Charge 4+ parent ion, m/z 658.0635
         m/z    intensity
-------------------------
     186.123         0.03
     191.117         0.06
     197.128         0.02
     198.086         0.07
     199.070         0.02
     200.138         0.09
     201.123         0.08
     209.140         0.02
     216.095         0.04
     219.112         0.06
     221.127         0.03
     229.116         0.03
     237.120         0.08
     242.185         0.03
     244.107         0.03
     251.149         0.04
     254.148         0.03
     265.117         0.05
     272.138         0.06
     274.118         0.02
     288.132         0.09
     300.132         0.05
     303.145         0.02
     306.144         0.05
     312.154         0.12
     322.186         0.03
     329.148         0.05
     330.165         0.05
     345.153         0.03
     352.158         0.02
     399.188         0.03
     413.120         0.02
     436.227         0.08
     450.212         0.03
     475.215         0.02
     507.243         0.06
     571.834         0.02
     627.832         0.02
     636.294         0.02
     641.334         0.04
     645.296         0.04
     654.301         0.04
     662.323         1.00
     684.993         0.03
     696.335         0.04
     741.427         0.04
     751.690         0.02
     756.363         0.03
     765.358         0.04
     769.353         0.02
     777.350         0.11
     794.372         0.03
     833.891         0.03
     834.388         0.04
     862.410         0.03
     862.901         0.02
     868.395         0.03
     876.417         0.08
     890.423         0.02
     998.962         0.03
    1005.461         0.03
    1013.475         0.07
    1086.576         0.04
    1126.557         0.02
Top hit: [+57.0215]-GTFASLSELHC[+57.0215]DKLHVDPENFR, 75%
Peak identities:
322.186 y2
436.227 y3
662.323 y5
777.350 y6
876.417 y7
1013.475 y8
507.243 y8++
1126.557 y9
627.832 y10++
765.358 y12++
833.891 y13++
890.423 y14++
756.363 y19+++
216.095 b2
645.296 y5-NH3
198.086 b2-H2O
345.153 b3-H2O
191.117 internal-FA-CO
201.123 internal-SL
219.112 internal-FA
242.185 internal-KL
251.149 internal-LH
288.132 internal-FAS-H2O
306.144 internal-FAS
312.154 internal-VDP
330.165 internal-LSE
352.158 internal-HVD
413.120 internal-HC[+57.0215]D
834.388 y13++ isotope

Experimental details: Recorded for this sample: genotype: wild type. The digest was prepared with trypsin. Precursors were fragmented using HCD.